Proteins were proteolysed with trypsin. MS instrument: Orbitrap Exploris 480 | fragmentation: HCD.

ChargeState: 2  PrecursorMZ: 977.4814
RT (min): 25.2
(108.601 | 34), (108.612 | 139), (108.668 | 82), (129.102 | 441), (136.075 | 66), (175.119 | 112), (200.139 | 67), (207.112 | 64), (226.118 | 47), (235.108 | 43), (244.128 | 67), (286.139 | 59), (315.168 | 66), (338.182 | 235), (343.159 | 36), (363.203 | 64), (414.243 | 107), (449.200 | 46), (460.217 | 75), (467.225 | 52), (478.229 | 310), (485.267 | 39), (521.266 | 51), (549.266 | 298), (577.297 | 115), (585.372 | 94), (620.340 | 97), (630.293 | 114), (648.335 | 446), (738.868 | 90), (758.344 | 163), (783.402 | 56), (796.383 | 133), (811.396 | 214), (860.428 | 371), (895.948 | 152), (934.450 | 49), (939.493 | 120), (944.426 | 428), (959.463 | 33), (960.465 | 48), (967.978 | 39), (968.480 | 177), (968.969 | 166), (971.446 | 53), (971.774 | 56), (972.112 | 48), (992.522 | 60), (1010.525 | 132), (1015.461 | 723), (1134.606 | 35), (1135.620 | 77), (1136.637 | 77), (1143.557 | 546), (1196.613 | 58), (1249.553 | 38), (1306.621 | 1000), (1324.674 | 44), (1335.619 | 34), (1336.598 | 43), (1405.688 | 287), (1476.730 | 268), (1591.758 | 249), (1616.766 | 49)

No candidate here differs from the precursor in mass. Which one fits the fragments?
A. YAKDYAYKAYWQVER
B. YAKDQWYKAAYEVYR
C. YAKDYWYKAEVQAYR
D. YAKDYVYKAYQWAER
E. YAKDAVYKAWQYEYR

Option: E; peptide: YAKDAVYKAWQYEYR.

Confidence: 99%
Fragment annotation: imm(Y) = 136.075, y1 = 175.119, internal AK = 200.139, a2 = 207.112, b2 = 235.108, internal KD = 244.128, internal DAV = 286.139, internal AKD = 315.168, y2 = 338.182, b3 = 363.203, internal DAVY = 449.200, b4-H2O = 460.217, y3 = 467.225, b4 = 478.229, b5 = 549.266, a6 = 620.340, y4 = 630.293, b6 = 648.335, y11++ = 738.868, y5 = 758.344, a7 = 783.402, y12++ = 796.383, b7 = 811.396, y13++ = 860.428, y14++ = 895.948, b8 = 939.493, y6 = 944.426, precursor-H2O++ = 968.480, precursor-NH3++ = 968.969, b9-H2O = 992.522, b9 = 1010.525, y7 = 1015.461, y8 = 1143.557, b10 = 1196.613, y9 = 1306.621, b11 = 1324.674, y10 = 1405.688, y11 = 1476.730, y12 = 1591.758, b13 = 1616.766